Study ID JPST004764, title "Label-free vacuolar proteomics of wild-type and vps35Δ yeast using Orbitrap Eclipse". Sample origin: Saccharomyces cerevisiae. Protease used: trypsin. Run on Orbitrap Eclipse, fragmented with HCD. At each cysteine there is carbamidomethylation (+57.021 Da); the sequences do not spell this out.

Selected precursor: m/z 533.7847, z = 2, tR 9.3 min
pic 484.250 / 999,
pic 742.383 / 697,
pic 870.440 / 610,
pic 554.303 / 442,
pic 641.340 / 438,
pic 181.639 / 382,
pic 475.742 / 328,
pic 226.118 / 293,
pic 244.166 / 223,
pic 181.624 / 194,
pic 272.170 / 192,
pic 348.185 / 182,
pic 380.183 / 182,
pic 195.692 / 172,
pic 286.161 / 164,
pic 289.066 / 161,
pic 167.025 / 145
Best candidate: VPQTSPGQPR
Assignment confidence: 99%
Other candidates: none
Modifications: none
Formula: C45H75N15O15
Theoretical neutral mass: 1065.5567 Da
Matched intensity: 69%
Species: Saccharomyces cerevisiae
Precursor neutral mass: 1065.555 Da
Termini: one end was not made by the enzyme
Fragment assignments: 484.250 -> y9++, 742.383 -> y7+, 870.440 -> y8+, 554.303 -> y5+, 641.340 -> y6+, 475.742 -> y9-NH3++, 226.118 -> internal-PQ, 272.170 -> y2+